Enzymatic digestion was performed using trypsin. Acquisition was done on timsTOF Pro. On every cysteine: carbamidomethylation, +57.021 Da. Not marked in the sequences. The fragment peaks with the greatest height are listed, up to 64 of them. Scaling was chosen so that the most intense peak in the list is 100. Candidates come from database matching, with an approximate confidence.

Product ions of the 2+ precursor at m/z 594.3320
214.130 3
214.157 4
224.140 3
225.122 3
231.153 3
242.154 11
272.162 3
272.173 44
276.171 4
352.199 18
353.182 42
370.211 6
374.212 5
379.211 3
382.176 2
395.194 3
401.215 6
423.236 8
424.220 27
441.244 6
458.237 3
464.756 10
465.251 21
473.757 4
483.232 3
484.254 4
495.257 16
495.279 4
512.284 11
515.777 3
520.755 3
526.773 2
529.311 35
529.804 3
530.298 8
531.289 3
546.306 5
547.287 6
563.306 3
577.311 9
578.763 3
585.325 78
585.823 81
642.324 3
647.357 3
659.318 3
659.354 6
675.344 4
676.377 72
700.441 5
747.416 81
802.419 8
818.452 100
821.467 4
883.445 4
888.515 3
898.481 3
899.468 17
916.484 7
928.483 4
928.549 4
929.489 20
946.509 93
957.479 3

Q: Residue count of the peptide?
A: Residue count: 10.

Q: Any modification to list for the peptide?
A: No modification to report.

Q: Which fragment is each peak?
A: y2 = 272.173 | y3 = 401.215 | y4 = 529.311 | y5 = 676.377 | y6 = 747.416 | y6++ = 374.212 | y7 = 818.452 | y8 = 946.509 | y8++ = 473.757 | y9++ = 530.298 | b2 = 242.154 | b3 = 370.211 | b4 = 441.244 | b5 = 512.284 | b6 = 659.354 | b8 = 916.484 | y8-NH3 = 929.489 | y8-H2O++ = 464.756 | y8-NH3++ = 465.251 | b2-H2O = 224.140 | b2-NH3 = 225.122 | b3-H2O = 352.199 | b3-NH3 = 353.182 | b4-H2O = 423.236 | b4-NH3 = 424.220 | b5-NH3 = 495.257 | b6-NH3 = 642.324 | b8-H2O = 898.481 | b8-NH3 = 899.468 | a2 = 214.157 | prec-H2O++ = 585.325 | prec-NH3++ = 585.823 | FK internal = 276.171

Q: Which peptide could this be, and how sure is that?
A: QIQAAFKEPR
Estimated confidence: near certain, 99%

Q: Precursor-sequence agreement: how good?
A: A theoretical m/z of 594.3302 puts the error at +3.0 ppm.